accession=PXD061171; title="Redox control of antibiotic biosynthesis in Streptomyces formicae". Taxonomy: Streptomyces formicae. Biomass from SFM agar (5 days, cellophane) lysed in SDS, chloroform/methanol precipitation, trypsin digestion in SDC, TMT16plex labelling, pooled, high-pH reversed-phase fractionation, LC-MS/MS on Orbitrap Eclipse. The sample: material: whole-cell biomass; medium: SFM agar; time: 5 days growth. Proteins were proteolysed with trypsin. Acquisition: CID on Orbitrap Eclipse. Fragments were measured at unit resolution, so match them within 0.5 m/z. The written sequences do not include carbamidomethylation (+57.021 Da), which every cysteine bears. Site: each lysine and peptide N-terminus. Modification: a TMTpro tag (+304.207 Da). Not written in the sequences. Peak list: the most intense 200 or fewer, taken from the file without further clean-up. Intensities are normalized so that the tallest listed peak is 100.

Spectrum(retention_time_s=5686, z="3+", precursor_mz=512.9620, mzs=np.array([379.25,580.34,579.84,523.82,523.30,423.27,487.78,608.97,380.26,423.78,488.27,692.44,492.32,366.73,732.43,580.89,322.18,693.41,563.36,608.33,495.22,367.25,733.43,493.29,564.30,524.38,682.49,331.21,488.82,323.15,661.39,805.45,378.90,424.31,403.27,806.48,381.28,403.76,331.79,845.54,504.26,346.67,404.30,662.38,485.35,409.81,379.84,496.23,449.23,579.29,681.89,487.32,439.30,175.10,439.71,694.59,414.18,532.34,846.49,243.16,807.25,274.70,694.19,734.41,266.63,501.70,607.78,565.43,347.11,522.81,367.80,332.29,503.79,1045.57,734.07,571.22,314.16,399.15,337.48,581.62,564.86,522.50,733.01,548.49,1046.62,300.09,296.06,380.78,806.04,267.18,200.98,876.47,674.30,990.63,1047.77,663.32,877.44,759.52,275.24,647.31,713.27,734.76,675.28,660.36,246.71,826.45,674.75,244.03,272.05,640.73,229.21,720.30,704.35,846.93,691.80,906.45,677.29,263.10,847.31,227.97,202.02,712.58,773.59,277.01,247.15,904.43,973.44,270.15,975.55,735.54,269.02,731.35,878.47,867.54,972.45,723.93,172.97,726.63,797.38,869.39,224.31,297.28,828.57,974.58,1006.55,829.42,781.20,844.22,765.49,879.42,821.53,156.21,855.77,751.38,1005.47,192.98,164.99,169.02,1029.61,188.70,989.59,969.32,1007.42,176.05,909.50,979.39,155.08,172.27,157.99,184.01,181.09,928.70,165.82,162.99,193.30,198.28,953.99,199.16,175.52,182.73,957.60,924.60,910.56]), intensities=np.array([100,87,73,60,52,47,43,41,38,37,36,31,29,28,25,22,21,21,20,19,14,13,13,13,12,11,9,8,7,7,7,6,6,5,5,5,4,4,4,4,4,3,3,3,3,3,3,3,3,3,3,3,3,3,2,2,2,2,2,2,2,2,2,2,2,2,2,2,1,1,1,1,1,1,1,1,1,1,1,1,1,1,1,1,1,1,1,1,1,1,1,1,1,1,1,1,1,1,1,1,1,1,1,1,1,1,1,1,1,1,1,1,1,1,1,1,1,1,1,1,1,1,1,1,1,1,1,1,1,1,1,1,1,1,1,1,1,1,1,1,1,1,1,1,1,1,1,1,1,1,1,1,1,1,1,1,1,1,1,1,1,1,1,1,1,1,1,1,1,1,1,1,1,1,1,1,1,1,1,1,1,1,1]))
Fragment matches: 175.10 is y1; 322.18 is y2; 379.25 is y3; 492.32 is y4; 563.36 is y5; 692.44 is y6; 346.67 is y6(2+); 805.45 is y7; 403.27 is y7(2+); 532.34 is b2; 661.39 is b3; 732.43 is b4; 366.73 is b4(2+); 845.54 is b5; 423.27 is b5(2+); 487.78 is b6(2+); 523.30 is b7(2+); 579.84 is b8(2+); 608.33 is b9(2+); 681.89 is b10(2+); 493.29 is y4 M+1; 662.38 is b3 M+1; 846.49 is b5 M+1
Possible peptides:
  VQEAIEALGFR	near certain
Molecular formula: C63[13C]7H114N16[15N]2O20; Calculated mass: 1535.8632 Da; Error: +0.6 ppm; Explained intensity: 49%; Precursor neutral mass: 1535.864 Da; Residues whose order the peaks leave open: V1-Q2